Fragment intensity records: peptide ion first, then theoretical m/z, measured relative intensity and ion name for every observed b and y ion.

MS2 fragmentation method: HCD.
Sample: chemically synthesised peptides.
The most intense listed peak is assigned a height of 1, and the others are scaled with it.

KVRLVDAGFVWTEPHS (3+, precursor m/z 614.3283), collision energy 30
[106.050,0.020] "y1"
[243.109,0.190] "y2"
[298.716,0.020] "b5(2+)"
[340.162,1.000] "y3"
[356.229,0.070] "b6(2+)"
[378.669,0.150] "y6(2+)"
[384.272,0.020] "b3"
[391.748,0.040] "b7(2+)"
[420.259,0.170] "b8(2+)"
[428.203,0.070] "y7(2+)"
[469.204,0.130] "y4"
[493.793,0.720] "b9(2+)"
[543.327,0.350] "b10(2+)"
[570.252,0.590] "y5"
[596.424,0.060] "b5"
[636.367,0.070] "b11(2+)"
[686.890,0.030] "b12(2+)"
[711.451,0.130] "b6"
[751.412,0.030] "b13(2+)"
[756.331,0.910] "y6"
[782.488,0.070] "b7"
[807.407,0.020] "y14(2+)"
[839.510,0.300] "b8"
[855.400,0.210] "y7"
[856.941,0.020] "y15(2+)"
[986.578,0.480] "b9"
[1002.468,0.020] "y8"
[1085.647,0.230] "b10"

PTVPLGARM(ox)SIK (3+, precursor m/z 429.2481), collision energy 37
[147.113,0.603] "y1"
[199.108,0.750] "b2"
[260.197,0.103] "y2"
[298.176,0.132] "b3"
[347.229,0.044] "y3"
[389.716,0.088] "y7(2+)"
[395.229,0.118] "b4"
[446.258,0.147] "y8(2+)"
[494.264,0.029] "y4"
[494.784,1.000] "y9(2+)"
[544.318,0.059] "y10(2+)"
[721.403,0.015] "y6"
[778.424,0.706] "y7"
[891.508,0.323] "y8"
[988.561,0.294] "y9"

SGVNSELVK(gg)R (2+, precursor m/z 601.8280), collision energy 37
[145.061,0.120] "b2"
[175.119,0.390] "y1"
[244.129,0.180] "b3"
[358.172,0.050] "b4"
[417.257,0.320] "y2"
[423.246,0.010] "y6(2+)"
[445.204,0.010] "b5"
[516.325,0.500] "y3"
[574.247,0.010] "b6"
[629.409,0.790] "y4"
[758.452,0.540] "y5"
[845.484,0.990] "y6"
[959.527,1.000] "y7"
[1058.595,0.040] "y8"

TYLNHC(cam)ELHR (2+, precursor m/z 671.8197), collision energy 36
[175.119,0.790] "y1"
[265.118,0.820] "b2"
[312.178,0.260] "y2"
[425.262,0.230] "y3"
[426.201,0.490] "y6(2+)"
[483.222,0.300] "y7(2+)"
[539.764,0.220] "y8(2+)"
[554.305,0.260] "y4"
[621.296,0.210] "y9(2+)"
[714.335,1.000] "y5"
[851.394,0.700] "y6"
[965.437,0.740] "y7"
[1031.462,0.080] "b8"
[1078.521,0.500] "y8"

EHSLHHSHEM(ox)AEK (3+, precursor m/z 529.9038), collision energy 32
[147.113,0.360] "y1"
[267.109,0.610] "b2"
[276.155,0.060] "y2"
[347.193,0.060] "y3"
[354.141,0.070] "b3"
[371.175,0.070] "b6(2+)"
[424.184,0.180] "y7(2+)"
[492.714,0.370] "y8(2+)"
[494.228,0.060] "y4"
[561.243,0.360] "y9(2+)"
[604.284,0.090] "b5"
[617.785,0.220] "y10(2+)"
[621.259,0.070] "b10(2+)"
[661.301,1.000] "y11(2+)"
[721.299,0.190] "b12(2+)"
[741.343,0.070] "b6"
[760.329,0.220] "y6"
[847.361,0.260] "y7"
[984.420,0.090] "y8"

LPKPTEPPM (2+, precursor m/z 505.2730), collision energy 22
[150.058,0.030] "y1"
[211.144,0.070] "b2"
[247.111,0.320] "y2"
[339.239,0.110] "b3"
[344.164,1.000] "y3"
[382.221,0.210] "b7(2+)"
[430.747,0.300] "b8(2+)"
[448.731,0.760] "y8(2+)"
[666.382,0.890] "b6"
[671.307,0.140] "y6"
[763.435,0.230] "b7"
[799.402,0.180] "y7"
[896.455,0.200] "y8"